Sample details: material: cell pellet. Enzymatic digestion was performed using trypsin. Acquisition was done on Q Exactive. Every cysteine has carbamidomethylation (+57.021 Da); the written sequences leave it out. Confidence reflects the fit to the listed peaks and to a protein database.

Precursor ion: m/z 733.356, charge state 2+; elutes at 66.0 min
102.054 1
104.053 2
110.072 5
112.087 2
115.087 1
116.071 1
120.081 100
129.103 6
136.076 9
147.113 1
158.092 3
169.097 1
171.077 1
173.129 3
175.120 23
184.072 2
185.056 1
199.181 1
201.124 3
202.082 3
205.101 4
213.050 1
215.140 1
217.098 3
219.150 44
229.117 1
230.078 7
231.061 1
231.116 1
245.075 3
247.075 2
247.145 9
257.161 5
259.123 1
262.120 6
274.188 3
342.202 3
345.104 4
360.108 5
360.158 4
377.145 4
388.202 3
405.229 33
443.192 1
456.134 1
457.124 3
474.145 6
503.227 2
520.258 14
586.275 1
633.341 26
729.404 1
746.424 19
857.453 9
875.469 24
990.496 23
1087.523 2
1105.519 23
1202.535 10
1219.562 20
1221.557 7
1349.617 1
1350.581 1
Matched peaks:
imm(M) 104.053
imm(R-NH3) 112.087
imm(F) 120.081
y1-NH3 158.092
y1 175.120
int(LD-CO) 201.124
int(ND-CO) 202.082
a2 219.150
int(LD) 229.117
int(ND) 230.078
int(DD) 231.061
int(MV) 231.116
int(DE) 245.075
int(DM) 247.075
b2 247.145
y2-NH3 257.161
int(FN) 262.120
y2 274.188
int(ILD) 342.202
int(NDD) 345.104
int(LDM) 360.158
int(FND) 377.145
y3-NH3 388.202
y3 405.229
int(NDDE) 474.145
y4-NH3 503.227
y4 520.258
y5 633.341
y6-NH3 729.404
y6 746.424
y7-H2O 857.453
y7 875.469
y8 990.496
y9 1105.519
y10-NH3 1202.535
y10 1219.562
y11-NH3 1349.617
Possible sequences: {"VFNDDEILDMVR": "99%"}
Elemental formula: C63H100N16O22S; Theoretical neutral mass: 1464.6919 Da; Bonds covered: 10 of 11; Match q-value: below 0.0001; Precursor neutral mass: 1464.697 Da; Stretches of unproven order: V1-F2